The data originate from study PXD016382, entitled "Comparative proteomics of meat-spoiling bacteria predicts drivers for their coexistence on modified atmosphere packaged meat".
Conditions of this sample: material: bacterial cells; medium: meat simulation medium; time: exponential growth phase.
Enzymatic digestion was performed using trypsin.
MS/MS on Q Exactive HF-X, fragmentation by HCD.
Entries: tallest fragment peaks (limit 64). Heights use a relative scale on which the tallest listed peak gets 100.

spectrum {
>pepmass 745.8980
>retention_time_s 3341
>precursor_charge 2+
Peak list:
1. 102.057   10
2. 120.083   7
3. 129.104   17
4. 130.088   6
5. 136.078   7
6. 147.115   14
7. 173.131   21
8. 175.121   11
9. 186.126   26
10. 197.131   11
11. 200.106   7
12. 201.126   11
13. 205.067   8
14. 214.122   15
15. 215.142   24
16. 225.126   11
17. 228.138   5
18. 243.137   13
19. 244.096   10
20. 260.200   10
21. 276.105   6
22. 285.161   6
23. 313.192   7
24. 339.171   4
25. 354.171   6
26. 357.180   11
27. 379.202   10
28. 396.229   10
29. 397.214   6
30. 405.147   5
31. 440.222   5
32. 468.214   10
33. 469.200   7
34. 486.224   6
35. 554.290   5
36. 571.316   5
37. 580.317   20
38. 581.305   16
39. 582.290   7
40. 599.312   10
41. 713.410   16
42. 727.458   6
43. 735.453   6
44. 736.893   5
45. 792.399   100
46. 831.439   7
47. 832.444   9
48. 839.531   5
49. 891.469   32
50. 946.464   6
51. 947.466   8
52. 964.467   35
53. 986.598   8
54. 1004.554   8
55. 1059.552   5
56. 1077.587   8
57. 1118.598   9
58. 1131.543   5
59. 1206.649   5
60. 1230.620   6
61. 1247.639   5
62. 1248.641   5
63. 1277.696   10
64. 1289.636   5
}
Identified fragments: 102.057 a1; 136.078 immonium Y; 175.121 y1; 197.131 internal VP; 215.142 a2; 225.126 b2-18; 228.138 internal NL; 243.137 b2; 244.096 internal EN; 339.171 internal LEN-18; 354.171 b3-18; 357.180 internal LEN; 468.214 b4-18; 469.200 b4-17; 486.224 b4; 571.316 a5; 580.317 y4; 581.305 b5-18; 582.290 b5-17; 599.312 b5; 792.399 y6; 891.469 y7; 1004.554 y8; 1118.598 y9; 1230.620 y10-17; 1247.639 y10; 1248.641 y10 isotope
Best candidate: ELENLVPDYLER picked at isotope +1 (confidence 90%)
Modified residues: none
Chemical formula: C66H104N16O23
Share of listed intensity explained: 51%
Bonds covered: 7 of 11
Neutral mass: 1489.781 Da (M+1 peak)